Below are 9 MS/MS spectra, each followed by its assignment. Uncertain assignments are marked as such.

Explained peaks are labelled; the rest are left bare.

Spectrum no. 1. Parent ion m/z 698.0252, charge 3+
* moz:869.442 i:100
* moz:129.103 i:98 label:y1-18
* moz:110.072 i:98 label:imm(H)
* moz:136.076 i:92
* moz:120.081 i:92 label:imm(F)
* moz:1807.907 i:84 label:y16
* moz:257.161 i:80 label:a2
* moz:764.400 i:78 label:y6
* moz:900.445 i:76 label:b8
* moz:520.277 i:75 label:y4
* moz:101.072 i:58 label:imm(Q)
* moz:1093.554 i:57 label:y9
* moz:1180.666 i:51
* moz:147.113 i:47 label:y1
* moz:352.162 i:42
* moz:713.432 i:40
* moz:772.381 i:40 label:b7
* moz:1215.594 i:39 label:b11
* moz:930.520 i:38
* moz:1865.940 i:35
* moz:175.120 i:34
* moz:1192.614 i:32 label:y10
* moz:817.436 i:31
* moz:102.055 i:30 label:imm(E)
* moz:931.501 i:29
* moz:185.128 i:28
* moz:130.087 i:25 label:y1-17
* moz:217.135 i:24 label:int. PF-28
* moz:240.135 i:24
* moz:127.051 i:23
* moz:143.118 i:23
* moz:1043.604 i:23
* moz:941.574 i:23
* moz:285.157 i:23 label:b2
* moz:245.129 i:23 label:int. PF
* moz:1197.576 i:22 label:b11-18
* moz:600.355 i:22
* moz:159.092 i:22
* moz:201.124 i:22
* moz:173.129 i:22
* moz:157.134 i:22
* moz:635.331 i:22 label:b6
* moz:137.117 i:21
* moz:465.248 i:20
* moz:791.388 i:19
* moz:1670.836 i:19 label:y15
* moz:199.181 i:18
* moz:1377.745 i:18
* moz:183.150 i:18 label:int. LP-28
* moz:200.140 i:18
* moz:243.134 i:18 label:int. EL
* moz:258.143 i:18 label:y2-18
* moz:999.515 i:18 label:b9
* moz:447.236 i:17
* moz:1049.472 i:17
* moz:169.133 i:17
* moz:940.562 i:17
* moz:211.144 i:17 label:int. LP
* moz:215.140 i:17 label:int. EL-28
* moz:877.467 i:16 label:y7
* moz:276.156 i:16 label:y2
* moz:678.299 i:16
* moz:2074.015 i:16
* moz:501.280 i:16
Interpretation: (cam)-NIHAAAHQVSELPFPFEK
Posterior probability: 0.65
Alternative assignments: none of these (0.35)

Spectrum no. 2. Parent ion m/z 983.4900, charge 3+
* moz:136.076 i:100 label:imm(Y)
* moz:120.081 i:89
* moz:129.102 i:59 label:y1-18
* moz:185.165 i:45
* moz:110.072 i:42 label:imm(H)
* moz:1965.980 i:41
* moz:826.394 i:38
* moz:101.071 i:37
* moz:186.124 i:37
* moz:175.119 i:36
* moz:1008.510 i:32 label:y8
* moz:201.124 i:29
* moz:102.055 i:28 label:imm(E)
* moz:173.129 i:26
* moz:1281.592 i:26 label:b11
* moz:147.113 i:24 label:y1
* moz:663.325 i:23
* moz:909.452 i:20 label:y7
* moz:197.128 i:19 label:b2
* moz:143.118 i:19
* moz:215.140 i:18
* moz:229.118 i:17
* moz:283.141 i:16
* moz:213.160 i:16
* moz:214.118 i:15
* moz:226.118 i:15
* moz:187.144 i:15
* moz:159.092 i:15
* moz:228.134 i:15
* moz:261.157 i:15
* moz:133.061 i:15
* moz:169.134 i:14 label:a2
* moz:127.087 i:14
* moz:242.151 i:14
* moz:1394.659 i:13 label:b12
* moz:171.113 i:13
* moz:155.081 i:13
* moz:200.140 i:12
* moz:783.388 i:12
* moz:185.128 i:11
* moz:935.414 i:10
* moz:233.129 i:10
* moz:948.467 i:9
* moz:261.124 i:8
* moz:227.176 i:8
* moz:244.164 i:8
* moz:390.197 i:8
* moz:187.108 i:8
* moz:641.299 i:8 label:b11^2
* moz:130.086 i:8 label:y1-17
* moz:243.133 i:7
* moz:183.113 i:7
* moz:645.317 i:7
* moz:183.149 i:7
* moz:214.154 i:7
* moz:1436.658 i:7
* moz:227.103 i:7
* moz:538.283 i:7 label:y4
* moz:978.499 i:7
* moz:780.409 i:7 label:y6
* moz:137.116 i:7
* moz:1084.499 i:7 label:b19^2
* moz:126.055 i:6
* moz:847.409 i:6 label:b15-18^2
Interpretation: VPLVTHMEMENISTEEVVEIEYVEK as its M+1 isotope
Posterior probability: 0.90
Molecular formula: C129H207N29O45S2
Bond coverage: 8 of 24

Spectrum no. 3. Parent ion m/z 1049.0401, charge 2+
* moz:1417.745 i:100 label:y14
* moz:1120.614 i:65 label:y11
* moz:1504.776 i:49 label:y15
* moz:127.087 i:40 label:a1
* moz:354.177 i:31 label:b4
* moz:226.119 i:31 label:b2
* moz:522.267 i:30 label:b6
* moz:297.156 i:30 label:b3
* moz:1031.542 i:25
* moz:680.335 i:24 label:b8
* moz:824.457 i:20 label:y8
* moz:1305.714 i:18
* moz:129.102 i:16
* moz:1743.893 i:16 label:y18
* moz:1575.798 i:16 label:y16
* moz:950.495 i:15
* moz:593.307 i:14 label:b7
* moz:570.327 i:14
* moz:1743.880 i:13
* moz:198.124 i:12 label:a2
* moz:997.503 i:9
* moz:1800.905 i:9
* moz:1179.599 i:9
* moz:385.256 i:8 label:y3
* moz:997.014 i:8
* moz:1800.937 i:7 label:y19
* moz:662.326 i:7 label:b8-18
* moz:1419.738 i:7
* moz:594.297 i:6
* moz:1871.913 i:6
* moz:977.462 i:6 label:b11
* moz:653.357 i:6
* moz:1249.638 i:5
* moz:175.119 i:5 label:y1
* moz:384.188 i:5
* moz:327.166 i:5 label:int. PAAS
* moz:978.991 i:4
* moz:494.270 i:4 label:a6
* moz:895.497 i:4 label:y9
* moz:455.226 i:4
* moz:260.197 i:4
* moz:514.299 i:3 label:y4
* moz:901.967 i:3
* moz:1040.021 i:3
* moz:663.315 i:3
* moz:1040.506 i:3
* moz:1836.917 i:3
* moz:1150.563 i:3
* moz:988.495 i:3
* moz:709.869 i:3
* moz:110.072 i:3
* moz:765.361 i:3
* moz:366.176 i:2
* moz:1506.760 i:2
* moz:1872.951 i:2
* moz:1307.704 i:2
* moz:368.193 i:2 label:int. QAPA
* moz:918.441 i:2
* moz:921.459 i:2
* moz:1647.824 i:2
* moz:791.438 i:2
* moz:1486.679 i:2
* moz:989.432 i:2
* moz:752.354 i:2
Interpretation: (cam)-PAAGPAASPAEPQAPAAAEPLR
Posterior probability: 0.75
Alternative assignments: none of these (0.25)

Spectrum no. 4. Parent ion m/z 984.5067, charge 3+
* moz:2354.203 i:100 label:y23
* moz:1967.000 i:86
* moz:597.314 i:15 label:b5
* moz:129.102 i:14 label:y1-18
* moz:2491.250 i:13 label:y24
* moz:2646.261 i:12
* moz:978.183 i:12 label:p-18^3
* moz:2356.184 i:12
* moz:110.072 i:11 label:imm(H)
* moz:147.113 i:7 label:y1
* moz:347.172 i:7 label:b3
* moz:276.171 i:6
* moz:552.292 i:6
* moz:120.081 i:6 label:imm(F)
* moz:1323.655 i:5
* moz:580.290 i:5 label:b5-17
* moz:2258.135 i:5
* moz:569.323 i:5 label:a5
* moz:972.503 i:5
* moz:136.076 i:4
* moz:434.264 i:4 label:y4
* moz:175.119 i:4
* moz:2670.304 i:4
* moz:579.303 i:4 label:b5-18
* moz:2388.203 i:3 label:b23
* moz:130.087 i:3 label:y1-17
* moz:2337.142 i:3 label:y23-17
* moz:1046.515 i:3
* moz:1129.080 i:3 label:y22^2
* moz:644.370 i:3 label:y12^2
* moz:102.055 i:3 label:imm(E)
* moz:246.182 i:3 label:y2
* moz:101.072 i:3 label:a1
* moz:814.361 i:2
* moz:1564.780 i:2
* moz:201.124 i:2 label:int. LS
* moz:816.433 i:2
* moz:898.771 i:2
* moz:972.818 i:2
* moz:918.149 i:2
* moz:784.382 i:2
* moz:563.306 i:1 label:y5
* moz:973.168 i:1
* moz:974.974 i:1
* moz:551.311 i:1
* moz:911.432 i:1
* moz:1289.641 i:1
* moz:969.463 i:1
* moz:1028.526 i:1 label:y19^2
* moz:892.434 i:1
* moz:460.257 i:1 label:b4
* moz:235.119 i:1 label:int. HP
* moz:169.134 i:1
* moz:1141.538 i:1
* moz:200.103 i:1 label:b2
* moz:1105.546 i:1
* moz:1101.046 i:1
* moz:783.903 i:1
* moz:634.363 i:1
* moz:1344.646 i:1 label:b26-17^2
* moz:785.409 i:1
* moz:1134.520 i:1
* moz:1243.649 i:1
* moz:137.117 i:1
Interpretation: QAFLHPGGSPNQLSNDRIGAVVEESTVK as its M+1 isotope
Posterior probability: 0.90
Molecular formula: C127H204N38O43
Bond coverage: 11 of 27

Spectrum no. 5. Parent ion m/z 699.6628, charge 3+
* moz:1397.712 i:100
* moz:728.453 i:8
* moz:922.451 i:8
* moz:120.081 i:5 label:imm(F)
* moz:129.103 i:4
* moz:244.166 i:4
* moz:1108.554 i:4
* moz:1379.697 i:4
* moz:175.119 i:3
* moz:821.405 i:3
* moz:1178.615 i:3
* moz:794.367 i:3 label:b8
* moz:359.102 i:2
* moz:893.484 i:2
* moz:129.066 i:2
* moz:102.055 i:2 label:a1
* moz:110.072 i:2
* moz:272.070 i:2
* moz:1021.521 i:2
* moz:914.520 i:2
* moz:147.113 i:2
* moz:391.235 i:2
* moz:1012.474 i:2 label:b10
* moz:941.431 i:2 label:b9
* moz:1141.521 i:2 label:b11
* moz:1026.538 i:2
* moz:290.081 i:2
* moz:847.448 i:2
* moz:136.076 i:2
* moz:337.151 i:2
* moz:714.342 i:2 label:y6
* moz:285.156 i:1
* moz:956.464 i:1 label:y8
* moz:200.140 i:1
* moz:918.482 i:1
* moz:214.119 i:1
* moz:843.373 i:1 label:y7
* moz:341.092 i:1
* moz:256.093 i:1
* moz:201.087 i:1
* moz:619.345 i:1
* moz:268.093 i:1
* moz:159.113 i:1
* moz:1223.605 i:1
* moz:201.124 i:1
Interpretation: EGR(+10)PSGEAFAELESEEDVK(+8)
Posterior probability: 0.90
Molecular formula: C75[13C]12H135N17[15N]6O36
Bond coverage: 6 of 18

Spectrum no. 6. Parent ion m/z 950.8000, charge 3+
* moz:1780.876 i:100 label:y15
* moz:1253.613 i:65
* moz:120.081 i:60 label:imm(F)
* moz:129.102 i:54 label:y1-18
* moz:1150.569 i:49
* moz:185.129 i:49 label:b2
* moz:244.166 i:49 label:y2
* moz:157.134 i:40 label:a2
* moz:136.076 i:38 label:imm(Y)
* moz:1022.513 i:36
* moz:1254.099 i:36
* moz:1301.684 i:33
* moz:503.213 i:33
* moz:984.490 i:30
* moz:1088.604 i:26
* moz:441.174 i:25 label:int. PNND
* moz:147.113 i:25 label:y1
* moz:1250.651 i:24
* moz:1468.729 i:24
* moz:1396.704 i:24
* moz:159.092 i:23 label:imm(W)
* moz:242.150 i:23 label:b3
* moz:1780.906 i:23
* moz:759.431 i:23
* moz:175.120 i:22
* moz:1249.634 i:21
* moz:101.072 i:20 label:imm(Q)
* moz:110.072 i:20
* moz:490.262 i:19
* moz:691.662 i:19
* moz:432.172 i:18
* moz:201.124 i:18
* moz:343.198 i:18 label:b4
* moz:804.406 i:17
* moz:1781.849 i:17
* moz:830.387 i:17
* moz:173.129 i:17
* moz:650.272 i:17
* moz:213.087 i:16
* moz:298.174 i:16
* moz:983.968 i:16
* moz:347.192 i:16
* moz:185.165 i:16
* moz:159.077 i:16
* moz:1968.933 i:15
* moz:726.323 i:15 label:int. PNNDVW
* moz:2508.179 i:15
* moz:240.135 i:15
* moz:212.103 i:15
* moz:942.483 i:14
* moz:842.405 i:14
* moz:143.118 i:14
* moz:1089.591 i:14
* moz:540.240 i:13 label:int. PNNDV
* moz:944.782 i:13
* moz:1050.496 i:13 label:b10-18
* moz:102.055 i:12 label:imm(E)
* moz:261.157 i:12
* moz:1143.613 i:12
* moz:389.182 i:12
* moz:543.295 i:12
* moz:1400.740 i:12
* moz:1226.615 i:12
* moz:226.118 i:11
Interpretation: ALGTPNNDVWPDVESLQDYKNTFPK as its M+2 isotope
Posterior probability: 0.85
Alternative assignments: none of these (0.15)
Molecular formula: C128H190N32O42
Bond coverage: 6 of 24

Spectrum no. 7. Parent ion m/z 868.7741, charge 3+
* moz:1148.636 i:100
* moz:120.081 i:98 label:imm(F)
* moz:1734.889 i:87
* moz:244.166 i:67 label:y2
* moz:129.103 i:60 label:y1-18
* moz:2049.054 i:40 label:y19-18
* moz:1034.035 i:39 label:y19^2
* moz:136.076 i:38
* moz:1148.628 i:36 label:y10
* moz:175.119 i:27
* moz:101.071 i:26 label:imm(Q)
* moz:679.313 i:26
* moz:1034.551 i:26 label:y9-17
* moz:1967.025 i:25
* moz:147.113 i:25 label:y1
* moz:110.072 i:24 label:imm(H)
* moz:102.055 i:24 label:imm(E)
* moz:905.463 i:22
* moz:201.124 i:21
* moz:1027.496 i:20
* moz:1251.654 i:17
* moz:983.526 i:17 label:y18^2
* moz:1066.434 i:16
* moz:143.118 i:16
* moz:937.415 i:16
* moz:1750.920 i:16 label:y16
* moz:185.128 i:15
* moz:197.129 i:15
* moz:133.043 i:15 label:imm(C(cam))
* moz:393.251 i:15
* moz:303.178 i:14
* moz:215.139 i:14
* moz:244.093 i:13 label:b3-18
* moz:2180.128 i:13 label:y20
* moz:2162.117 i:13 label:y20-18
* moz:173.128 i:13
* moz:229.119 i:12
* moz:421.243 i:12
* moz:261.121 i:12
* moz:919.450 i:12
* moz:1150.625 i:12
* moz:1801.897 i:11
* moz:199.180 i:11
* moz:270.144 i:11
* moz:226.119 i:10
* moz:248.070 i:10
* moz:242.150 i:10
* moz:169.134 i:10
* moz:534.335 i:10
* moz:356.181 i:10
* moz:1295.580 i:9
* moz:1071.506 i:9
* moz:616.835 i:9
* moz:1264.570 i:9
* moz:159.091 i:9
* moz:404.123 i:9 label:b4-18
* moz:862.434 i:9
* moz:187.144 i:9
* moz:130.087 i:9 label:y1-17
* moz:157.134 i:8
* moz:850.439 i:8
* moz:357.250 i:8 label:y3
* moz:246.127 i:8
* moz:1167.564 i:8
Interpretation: SSSC(cam)LTSQADGFLVPHLDESILPK as its M+3 isotope
Posterior probability: 0.90
Molecular formula: C113H181N29O39S
Bond coverage: 8 of 23

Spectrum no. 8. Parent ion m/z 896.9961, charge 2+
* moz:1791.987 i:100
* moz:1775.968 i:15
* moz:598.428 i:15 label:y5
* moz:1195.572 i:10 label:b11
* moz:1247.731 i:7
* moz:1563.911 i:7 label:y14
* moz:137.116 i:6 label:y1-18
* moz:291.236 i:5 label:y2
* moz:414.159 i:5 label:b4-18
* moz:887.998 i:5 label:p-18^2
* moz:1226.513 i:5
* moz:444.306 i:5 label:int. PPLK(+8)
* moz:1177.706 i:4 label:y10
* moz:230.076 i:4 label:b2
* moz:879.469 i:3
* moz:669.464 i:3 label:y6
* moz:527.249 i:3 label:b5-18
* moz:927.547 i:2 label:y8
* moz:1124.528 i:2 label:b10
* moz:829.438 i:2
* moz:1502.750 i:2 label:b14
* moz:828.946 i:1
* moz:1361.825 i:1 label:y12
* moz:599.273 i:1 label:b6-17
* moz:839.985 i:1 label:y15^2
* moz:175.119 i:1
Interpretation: NDTTLANK(+8)EEAPPLK(+8)K(+8)
Posterior probability: 0.99
Molecular formula: C58[13C]18H129N15[15N]6O27
Bond coverage: 8 of 15

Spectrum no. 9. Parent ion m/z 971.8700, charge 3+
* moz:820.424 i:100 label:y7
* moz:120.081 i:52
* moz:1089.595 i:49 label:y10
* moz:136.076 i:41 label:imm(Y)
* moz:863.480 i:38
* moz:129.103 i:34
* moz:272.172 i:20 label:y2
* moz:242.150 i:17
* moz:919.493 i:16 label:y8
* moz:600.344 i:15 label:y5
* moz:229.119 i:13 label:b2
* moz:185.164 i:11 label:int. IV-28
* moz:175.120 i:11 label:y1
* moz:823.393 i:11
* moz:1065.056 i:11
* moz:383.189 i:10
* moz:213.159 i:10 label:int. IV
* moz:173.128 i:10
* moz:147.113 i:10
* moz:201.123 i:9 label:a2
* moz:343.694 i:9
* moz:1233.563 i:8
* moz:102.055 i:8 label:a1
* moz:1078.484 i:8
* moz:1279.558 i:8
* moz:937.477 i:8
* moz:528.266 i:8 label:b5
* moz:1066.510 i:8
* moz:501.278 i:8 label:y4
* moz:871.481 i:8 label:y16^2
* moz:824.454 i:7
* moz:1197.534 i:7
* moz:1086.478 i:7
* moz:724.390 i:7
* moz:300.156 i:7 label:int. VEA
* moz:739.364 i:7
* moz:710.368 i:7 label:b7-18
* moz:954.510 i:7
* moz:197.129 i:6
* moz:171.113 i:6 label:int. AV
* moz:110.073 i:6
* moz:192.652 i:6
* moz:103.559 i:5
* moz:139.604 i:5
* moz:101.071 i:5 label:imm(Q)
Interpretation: EVVEAVTIVETPPM(ox)VIVGIVGYVQTPR as its M+2 isotope
Posterior probability: 0.90
Molecular formula: C132H219N31O40S
Bond coverage: 10 of 26

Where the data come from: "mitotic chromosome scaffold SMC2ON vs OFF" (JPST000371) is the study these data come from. Organism(s): Gallus gallus. Mitotic chromosome scaffolds isolated from SILAC-labelled cells with SMC2 on or off, mixed, digested and analysed by LC-MS/MS with HCD on an LTQ Orbitrap Velos. The enzyme used for digestion was trypsin. Which instrument? LTQ Orbitrap Velos.